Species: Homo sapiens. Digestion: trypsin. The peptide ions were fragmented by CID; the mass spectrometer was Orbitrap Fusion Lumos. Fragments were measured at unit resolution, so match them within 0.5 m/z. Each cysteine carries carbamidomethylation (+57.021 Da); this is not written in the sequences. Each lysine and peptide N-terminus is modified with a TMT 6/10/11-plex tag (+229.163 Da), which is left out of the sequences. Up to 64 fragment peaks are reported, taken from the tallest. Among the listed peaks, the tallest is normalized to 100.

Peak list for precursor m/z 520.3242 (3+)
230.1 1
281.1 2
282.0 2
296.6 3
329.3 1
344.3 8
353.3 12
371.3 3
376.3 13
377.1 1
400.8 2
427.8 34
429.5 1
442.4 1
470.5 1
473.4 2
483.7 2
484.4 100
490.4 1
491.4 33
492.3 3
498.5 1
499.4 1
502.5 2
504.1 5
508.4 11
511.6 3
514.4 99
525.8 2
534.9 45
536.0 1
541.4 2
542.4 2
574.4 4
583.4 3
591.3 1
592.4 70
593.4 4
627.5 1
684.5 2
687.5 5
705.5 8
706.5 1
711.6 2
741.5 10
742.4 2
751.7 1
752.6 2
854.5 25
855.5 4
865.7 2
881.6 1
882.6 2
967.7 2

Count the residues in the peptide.
Residue count: 12.

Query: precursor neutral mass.
The calculation (m/z − 1.00728) × 3 returns 1557.951 Da.

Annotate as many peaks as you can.
y3²⁺ 296.6
y4-H2O²⁺ 344.3
y4²⁺ 353.3
b7²⁺ 371.3
y1 376.3
y1+i 377.1
b8²⁺ 427.8
y2-H2O 473.4
b9²⁺ 484.4
y2 491.4
y2+i 492.3
b4 514.4
b10²⁺ 534.9
y3-H2O 574.4
b11-H2O²⁺ 583.4
y3 592.4
y3+i 593.4
b6 684.5
y4-H2O 687.5
y4 705.5
y4+i 706.5
b7 741.5
b7+i 742.4
b8 854.5
b8+i 855.5
b9 967.7

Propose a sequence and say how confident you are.
* VGAGLGGLLTDK: 0.99

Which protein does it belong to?
AP-5 complex subunit beta-1 (AP5B1, Q2VPB7), residues 203 to 214.